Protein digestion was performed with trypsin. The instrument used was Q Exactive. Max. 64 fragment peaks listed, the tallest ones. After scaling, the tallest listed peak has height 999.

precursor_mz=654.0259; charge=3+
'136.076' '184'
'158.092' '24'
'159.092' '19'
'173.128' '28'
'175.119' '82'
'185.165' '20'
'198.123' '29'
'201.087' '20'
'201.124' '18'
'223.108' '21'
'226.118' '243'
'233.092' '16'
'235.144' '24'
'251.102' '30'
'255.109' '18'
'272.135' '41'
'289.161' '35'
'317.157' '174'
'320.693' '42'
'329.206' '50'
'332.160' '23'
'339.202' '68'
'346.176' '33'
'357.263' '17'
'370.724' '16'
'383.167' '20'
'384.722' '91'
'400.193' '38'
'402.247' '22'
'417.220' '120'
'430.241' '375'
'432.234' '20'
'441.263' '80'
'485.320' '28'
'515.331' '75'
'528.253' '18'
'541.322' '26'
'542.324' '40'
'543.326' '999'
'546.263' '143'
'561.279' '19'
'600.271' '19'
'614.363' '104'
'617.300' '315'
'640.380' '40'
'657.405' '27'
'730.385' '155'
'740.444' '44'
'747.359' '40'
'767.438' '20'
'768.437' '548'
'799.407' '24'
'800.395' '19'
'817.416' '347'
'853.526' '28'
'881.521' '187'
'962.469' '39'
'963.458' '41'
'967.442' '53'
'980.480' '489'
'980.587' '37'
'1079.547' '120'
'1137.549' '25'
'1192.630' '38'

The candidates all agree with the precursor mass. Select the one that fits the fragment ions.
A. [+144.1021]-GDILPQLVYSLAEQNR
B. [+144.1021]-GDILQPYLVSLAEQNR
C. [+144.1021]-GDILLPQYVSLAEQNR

Answer: A, [+144.1021]-GDILPQLVYSLAEQNR.

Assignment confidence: 99%
Peak identities: 543.326 -> b4, 768.437 -> b6, 980.480 -> y8, 430.241 -> b3, 817.416 -> y7, 617.300 -> y5, 226.118 -> int. PQ, 881.521 -> b7, 136.076 -> Imm-Y, 317.157 -> b2, 730.385 -> y6, 546.263 -> y4, 1079.547 -> y9, 417.220 -> y3, 175.119 -> y1, 515.331 -> a4, 339.202 -> int. LPQ, 740.444 -> a6, 963.458 -> y8-NH3, 272.135 -> y2-NH3, 640.380 -> b5, 962.469 -> y8-H2O, 1192.630 -> y10, 400.193 -> y3-NH3, 980.587 -> b8, 289.161 -> y2, 251.102 -> int. YS, 198.123 -> int. PQ-CO, 853.526 -> a7, 173.128 -> int. SL-CO, 799.407 -> y7-H2O, 158.092 -> y1-NH3, 402.247 -> a3, 223.108 -> int. YS-CO, 201.087 -> int. AE, 600.271 -> y5-NH3, 800.395 -> y7-NH3, 201.124 -> int. SL, 528.253 -> y4-H2O, 233.092 -> int. YS-H2O